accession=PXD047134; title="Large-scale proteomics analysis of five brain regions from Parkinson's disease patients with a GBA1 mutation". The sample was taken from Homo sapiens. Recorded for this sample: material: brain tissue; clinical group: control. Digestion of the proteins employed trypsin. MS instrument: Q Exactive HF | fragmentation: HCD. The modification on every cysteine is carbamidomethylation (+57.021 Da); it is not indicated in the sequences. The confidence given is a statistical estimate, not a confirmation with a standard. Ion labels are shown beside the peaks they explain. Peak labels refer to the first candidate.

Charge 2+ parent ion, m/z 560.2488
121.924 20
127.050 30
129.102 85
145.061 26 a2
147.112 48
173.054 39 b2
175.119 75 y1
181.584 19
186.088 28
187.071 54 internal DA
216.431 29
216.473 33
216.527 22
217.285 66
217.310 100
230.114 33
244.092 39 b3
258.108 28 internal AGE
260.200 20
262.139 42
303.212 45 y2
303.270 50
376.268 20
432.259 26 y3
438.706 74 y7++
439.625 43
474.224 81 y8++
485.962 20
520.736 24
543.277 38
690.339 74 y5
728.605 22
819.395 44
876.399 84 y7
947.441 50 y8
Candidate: GDAGEEEEKR, 0.99
Modified residues: none; Chemical formula: C43H70N14O21; Precursor mass error: -0.8 ppm; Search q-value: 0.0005; Source protein: Uncharacterized protein KIAA0513 (KIAA0513, O60268); Taxon: Homo sapiens; Order taken from the database: G1-D2, G4-E5